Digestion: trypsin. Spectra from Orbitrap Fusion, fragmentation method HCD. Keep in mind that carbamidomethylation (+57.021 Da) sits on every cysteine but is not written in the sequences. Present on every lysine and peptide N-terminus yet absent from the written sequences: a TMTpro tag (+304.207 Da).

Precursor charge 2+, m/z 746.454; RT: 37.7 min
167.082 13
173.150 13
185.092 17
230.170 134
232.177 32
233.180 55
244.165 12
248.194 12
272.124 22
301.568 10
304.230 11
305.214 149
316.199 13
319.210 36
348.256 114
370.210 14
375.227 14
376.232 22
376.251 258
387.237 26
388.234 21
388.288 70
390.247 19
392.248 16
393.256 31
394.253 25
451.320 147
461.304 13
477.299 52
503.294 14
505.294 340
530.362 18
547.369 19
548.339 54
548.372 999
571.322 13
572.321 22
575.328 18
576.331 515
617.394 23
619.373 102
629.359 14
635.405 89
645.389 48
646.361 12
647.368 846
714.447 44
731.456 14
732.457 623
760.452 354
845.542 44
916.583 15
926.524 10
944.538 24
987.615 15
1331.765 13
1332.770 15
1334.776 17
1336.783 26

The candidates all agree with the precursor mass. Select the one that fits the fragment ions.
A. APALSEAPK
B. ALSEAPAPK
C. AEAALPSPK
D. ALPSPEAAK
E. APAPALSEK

C: AEAALPSPK. Matched b and y ions stand at 4 for A, 5 for B, 13 for C, 2 for D and 2 for E.

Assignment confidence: very high, 99%
Interpreted peaks: PS-H2O internal 167.082 | PS internal 185.092 | EAA internal 272.124 | whole tag 305.214 | a_1+ 348.256 | b_1+ 376.251 | y_1+ 451.320 | a_2+ 477.299 | b_2+ 505.294 | y_2-H2O+ 530.362 | a_3+ 548.339 | y_2+ 548.372 | b_3+ 576.331 | y_3-H2O+ 617.394 | a_4+ 619.373 | b_4-H2O+ 629.359 | y_3+ 635.405 | b_4+ 647.368 | y_4-H2O+ 714.447 | y_4+ 732.457 | b_5+ 760.452 | y_5+ 845.542 | y_6+ 916.583 | b_7-H2O+ 926.524 | b_7+ 944.538 | y_7+ 987.615